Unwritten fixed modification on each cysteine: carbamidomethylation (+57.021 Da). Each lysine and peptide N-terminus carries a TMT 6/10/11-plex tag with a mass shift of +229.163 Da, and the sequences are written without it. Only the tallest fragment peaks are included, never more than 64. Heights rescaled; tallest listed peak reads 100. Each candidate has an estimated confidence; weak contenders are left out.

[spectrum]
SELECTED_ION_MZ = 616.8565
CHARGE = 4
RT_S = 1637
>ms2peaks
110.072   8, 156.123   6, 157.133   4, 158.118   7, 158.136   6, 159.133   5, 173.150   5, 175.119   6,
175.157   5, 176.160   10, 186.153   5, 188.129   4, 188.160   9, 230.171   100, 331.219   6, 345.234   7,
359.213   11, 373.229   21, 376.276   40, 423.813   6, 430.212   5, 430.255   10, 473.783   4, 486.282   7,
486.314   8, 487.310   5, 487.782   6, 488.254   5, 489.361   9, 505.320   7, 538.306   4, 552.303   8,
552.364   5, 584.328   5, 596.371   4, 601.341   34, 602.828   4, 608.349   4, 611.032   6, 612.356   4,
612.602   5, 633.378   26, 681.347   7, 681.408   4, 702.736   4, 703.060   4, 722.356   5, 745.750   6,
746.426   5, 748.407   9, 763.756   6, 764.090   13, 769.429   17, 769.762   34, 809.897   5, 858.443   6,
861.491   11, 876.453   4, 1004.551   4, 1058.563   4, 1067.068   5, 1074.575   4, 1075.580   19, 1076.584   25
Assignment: EEKEEEEQEKLK 99%
Modifications: only the fixed ones | Elemental formula: C96[13C]16H186N20[15N]4O36 | Monoisotopic mass: 2463.3880 Da | Cleavages seen: 8 of 11 | Protein: Caldesmon 1 (Cald1, E9QA15) | Protein positions: 186-197 | Taxon: Mus musculus | Stretches of unproven order: K3-E4, Q8-E9
Fragment matches: 230.17 -> cleaved tag, 376.28 -> y1, 359.21 -> b1, 489.36 -> y2, 552.30 -> b5²⁺, 681.35 -> b7²⁺, 423.81 -> y3²⁺, 487.78 -> b4²⁺, 331.22 -> a1, 612.60 -> prec-NH3⁴⁺, 552.36 -> y5²⁺, 809.90 -> b9²⁺, 488.25 -> b2, 702.74 -> y11³⁺, 612.36 -> prec-H2O⁴⁺, 681.41 -> y7²⁺

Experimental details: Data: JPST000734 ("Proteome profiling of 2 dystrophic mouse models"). Sample: Mus musculus. Sample conditions: strain: C57BL/6 background; material: tibialis anterior muscle; health: mixed: healthy and Duchenne muscular dystrophy models; time: 16 weeks of age; multiplexed genotypes: wild type, mdx, mdx52 (3 mice each); fraction: IEF fraction 45. The peptides come from proteins digested with trypsin. Instrument: Q Exactive, HCD.